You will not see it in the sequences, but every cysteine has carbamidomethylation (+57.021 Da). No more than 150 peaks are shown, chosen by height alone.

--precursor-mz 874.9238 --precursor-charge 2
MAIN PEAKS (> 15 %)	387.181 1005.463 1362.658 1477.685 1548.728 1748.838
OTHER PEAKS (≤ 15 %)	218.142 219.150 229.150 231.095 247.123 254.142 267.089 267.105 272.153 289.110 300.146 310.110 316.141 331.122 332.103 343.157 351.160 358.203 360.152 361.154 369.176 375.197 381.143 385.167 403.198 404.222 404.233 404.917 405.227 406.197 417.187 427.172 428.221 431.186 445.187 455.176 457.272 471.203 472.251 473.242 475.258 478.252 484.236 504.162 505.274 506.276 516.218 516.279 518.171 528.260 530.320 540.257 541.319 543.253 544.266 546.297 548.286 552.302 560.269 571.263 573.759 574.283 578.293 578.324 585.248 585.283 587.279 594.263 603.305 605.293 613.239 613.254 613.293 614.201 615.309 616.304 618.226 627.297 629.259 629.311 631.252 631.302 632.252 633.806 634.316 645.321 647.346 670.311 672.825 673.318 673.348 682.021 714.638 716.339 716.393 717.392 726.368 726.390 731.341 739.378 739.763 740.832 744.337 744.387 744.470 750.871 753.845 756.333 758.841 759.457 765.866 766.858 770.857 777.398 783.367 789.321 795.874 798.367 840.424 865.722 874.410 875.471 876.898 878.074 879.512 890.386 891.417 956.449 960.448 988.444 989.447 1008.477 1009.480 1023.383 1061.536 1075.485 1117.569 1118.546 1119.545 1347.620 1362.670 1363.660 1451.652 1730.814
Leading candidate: TVADPFLNDETAAWAK
Posterior probability: 99%
Runners-up: nothing close
Molecular formula: C79H117N19O26
Intensity explained: 55%
Observed mass: 1747.833 Da
Interpreted peaks: 404.233 y3, 475.258 y4, 546.297 y5, 647.346 y6, 891.417 y8, 1005.463 y9, 1118.546 y10, 1362.670 y12, 1477.685 y13, 1548.728 y14, 272.153 b3, 387.181 b4, 484.236 b5, 631.302 b6, 744.387 b7, 988.444 y9-17, 672.825 y12-18^2+, 673.318 y12-17^2+, 765.866 y14-18^2+, 369.176 b4-18, 613.293 b6-18, 726.390 b7-18, 840.424 b8-18, 603.305 a6, 716.393 a7, 1748.838 parent, 343.157 internal-LND, 360.152 internal-DPF, 375.197 internal-FLN, 431.186 internal-ADPF, 472.251 internal-PFLN, 587.279 internal-PFLND, 1119.545 y10 M+1

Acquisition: Digest: trypsin.